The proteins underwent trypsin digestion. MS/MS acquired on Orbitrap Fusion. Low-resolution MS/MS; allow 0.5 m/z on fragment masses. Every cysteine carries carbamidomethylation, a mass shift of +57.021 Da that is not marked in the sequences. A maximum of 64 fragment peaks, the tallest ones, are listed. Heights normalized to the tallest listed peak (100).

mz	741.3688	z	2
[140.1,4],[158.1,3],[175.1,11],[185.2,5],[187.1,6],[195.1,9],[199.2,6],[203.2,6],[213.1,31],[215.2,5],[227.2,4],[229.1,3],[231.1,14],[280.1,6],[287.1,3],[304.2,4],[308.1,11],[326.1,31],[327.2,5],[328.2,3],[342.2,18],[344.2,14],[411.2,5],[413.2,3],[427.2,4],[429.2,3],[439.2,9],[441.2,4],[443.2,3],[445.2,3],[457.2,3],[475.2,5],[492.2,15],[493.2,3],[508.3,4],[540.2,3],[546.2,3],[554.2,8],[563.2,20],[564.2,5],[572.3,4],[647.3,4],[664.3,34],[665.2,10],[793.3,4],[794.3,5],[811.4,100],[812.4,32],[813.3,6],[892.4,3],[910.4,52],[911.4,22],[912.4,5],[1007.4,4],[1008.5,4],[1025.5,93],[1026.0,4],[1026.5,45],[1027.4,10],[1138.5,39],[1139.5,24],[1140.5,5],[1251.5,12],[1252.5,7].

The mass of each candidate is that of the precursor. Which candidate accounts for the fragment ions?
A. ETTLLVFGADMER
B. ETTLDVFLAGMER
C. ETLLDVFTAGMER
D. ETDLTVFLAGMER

Choice C, ETLLDVFTAGMER. Count the b and y ions that match: 6 for A, 7 for B, 14 for C and 6 for D.

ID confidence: 0.99
Marked peaks: [(175.1, "y1 +R"), (304.2, "y2 +E"), (492.2, "y4 +GM"), (563.2, "y5 +A"), (664.3, "y6 +T"), (811.4, "y7 +F"), (910.4, "y8 +V"), (1025.5, "y9 +D"), (1138.5, "y10 +L"), (1251.5, "y11 +L"), (231.1, "b2 +ET"), (344.2, "b3 +L"), (457.2, "b4 +L"), (572.3, "b5 +D"), (158.1, "y1-NH3"), (287.1, "y2-NH3"), (475.2, "y4-NH3"), (546.2, "y5-NH3"), (647.3, "y6-NH3"), (793.3, "y7-H2O"), (794.3, "y7-NH3"), (892.4, "y8-H2O"), (1007.4, "y9-H2O"), (1008.5, "y9-NH3"), (213.1, "b2-H2O"), (326.1, "b3-H2O"), (439.2, "b4-H2O"), (554.2, "b5-H2O"), (203.2, "a2"), (429.2, "a4"), (493.2, "y4 iso1"), (564.2, "y5 iso1"), (665.2, "y6 iso1"), (812.4, "y7 iso1"), (911.4, "y8 iso1"), (1139.5, "y10 iso1"), (1252.5, "y11 iso1")]